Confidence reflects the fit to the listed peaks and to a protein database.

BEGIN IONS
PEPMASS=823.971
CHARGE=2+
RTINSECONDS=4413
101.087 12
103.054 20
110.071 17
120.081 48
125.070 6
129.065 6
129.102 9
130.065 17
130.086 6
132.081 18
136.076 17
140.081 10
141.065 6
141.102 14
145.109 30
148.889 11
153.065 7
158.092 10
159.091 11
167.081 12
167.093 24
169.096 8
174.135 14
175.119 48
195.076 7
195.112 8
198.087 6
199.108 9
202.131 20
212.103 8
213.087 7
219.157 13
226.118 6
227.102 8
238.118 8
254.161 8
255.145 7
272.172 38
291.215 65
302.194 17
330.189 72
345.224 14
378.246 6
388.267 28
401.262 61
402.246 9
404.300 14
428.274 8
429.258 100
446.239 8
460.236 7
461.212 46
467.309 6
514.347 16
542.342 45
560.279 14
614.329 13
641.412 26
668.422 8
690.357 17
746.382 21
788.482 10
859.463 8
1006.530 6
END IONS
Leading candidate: [+144.1021]-GQVLVFLGQSEGLR, probability 0.99
Mods: an iTRAQ 4-plex tag on the N-terminus; Molecular formula: C71[13C]3H123N20[15N]O21; Backbone bonds with an ion: 9 of 13; Organism: Homo sapiens; Precursor neutral mass: 1645.927 Da; Order taken from the database: G8-E11, G12-L13
Marked peaks: imm F at 120.081 | tag ion at 145.109 | y1-NH3+ at 158.092 | a1+ at 174.135 | y1+ at 175.119 | b1+ at 202.131 | a2+ at 302.194 | b2+ at 330.189 | y3+ at 345.224 | a3+ at 401.262 | b3+ at 429.258 | int. FLGQ at 446.239 | a4+ at 514.347 | b4+ at 542.342 | b5+ at 641.412 | y7+ at 746.382 | b6+ at 788.482 | y8+ at 859.463 | y9+ at 1006.530

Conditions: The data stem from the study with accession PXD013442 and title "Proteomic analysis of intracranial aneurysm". Sample species: Homo sapiens. Sample details: material: brain vessel tissue; groups in itraq mix: control and three intracranial aneurysm subgroups (pooled). Enzyme: trypsin. Fragmentation: HCD; instrument: LTQ Orbitrap.